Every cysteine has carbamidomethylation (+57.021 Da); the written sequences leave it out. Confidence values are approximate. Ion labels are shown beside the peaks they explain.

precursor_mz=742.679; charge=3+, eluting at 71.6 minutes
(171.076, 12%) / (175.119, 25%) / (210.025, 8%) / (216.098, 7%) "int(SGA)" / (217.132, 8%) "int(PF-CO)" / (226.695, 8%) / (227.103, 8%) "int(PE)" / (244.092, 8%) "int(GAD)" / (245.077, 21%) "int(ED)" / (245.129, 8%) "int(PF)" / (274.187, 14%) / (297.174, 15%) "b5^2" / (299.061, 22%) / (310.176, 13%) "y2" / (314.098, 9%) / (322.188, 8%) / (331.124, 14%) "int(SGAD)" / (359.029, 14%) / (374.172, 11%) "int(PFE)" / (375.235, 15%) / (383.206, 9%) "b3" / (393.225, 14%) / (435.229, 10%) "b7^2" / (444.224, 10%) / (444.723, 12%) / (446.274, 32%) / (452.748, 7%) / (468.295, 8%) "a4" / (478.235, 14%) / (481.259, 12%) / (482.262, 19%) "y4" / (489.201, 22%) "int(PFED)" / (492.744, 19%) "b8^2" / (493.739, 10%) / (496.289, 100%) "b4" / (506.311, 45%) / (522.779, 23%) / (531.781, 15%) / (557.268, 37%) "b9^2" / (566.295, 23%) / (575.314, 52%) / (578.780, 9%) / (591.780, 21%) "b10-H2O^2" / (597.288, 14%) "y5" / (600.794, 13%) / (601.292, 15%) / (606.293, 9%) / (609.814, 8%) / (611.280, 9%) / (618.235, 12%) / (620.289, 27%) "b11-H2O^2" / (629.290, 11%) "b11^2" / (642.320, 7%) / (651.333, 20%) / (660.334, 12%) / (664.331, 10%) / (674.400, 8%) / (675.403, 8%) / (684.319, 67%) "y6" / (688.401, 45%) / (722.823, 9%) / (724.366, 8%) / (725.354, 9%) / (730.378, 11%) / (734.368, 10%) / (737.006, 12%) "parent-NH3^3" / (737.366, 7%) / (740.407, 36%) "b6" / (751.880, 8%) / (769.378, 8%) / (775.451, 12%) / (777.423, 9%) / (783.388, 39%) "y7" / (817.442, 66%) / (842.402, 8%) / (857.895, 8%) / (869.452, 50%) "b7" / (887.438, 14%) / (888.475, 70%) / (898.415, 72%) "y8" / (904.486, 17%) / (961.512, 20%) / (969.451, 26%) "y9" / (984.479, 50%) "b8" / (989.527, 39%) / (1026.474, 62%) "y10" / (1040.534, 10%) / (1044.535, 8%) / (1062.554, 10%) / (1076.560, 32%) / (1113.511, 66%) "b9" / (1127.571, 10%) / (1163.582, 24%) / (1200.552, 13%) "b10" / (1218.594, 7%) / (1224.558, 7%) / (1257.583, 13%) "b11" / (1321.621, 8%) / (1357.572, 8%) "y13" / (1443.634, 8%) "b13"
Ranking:
1. RPEIPFEDESGADVSDTAYK, probability 99%
PTMs: none
Chemical formula: C96H144N24O37
Calculated mass: 2225.0124 Da
Explained intensity: 47%
Bonds covered: 15 of 19
Protein match: Eukaryotic translation initiation factor 3 subunit D (WBGene00114796, A0A2A6CIZ1)
Taxon: Pristionchus pacificus

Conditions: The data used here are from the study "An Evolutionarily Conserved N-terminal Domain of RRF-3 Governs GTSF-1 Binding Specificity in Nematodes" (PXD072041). Species in the dataset: Caenorhabditis briggsae and Pristionchus pacificus. The study tests whether the nematode GTSF-1 binds the RNA-dependent RNA polymerase RRF-3, rather than PIWI, across nematode species, and maps the binding domain. Immunoprecipitation with mass spectrometry of GTSF-1 from gravid adult lysates of C. briggsae and P. pacificus was compared with rabbit IgG control pull-downs or gtsf-1 deletion animals, with 4 biological replicates. Conditions of this sample: material: whole animals (gravid adults); genotype: wild type; treatment: IgG control (rabbit IgG); time: adult; extract: immunoprecipitation. Digest: trypsin. Fragment spectra were generated by HCD and measured on Q Exactive Plus.